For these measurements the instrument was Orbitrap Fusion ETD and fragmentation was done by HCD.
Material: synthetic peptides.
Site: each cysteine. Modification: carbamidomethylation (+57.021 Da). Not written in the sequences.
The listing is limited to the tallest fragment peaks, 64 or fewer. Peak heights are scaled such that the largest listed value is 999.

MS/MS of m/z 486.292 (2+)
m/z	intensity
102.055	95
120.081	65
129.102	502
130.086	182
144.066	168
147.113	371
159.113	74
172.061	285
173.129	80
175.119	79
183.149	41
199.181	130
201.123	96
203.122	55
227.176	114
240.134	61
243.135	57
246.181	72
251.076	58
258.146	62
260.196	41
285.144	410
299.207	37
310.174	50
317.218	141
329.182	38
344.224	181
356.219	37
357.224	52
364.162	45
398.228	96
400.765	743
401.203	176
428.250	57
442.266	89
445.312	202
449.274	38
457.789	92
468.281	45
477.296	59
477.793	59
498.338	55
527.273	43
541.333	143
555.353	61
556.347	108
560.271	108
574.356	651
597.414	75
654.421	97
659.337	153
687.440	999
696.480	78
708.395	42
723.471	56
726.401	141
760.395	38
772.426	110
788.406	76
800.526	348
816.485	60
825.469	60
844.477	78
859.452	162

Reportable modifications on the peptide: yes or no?
Yes. Mods: acetylation on the N-terminus.

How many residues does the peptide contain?
Length: 8 residues.

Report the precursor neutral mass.
First m/z − 1.00728, then × 2: 970.569 Da.

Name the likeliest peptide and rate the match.
[+42.0106]-EILEKAVK (highly likely, 90%)

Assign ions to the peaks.
147.113 y1
246.181 y2
317.218 y3
445.312 y4
574.356 y5
687.440 y6
344.224 y6²⁺
800.526 y7
400.765 y7²⁺
172.061 b1
285.144 b2
398.228 b3
527.273 b4
726.401 b6
825.469 b7
129.102 y1-H2O
130.086 y1-NH3
299.207 y3-H2O
556.347 y5-H2O
708.395 b6-H2O
144.066 a1
199.181 internal IL-CO
227.176 internal IL
240.134 internal EK-H2O
243.135 internal LE
258.146 internal EK
329.182 internal EKA
356.219 internal ILE
428.250 internal EKAV
442.266 internal LEKA
102.055 imm(E)

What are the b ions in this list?
b1, b2, b3, b4, b6 and b7.

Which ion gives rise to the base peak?
Peak at m/z 687.440, assigned y6: the last 6 residues (LEKAVK), charge 1+.